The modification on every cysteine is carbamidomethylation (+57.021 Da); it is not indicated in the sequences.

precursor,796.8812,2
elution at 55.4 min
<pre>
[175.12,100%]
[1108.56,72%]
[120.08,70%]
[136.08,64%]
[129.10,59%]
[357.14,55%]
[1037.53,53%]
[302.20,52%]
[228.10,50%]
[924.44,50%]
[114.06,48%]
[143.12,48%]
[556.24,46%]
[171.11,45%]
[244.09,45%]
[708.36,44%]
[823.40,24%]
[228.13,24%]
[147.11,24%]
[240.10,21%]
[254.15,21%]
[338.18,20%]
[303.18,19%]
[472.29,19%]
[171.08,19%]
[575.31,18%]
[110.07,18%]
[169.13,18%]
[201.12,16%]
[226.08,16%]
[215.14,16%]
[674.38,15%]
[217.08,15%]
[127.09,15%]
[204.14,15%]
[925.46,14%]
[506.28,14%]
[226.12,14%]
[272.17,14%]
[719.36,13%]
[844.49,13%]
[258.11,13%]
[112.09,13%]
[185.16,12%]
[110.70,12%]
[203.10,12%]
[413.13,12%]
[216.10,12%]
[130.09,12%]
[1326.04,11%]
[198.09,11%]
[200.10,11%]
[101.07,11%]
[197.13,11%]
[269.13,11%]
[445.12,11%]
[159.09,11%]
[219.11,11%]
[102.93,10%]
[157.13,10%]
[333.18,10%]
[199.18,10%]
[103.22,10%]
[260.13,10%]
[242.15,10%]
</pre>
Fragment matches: 175.12 -> y1 | 338.18 -> y2 | 708.36 -> y5 | 823.40 -> y6 | 924.44 -> y7 | 1037.53 -> y8 | 1108.56 -> y9 | 114.06 -> b1 | 228.10 -> b2 | 357.14 -> b3 | 556.24 -> b5 | 200.10 -> a2 | 101.07 -> Q immonium | 112.09 -> R-NH3 immonium | 136.08 -> Y immonium
Match: (ac)-ANEQALTDQELYR
Confidence: almost certain
Runners-up: none in contention
PTMs: acetylation on the N-terminus
Molecular formula: C67H105N19O26
Calculated monoisotopic mass: 1591.7478 Da
Intensity explained: 41%
Bond coverage: 10 of 12
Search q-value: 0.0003
Protein match: HSF-type DNA-binding domain-containing protein (PTTT1_LOCUS29492, A0A8J9X647)
Measured neutral mass: 1591.748 Da
Residues the ladder does not order: Q9-L11

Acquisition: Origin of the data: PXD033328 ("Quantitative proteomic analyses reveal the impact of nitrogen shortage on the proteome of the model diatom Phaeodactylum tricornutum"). Origin (species): Phaeodactylum tricornutum. The sample was digested using trypsin. Acquisition: HCD on Q Exactive HF.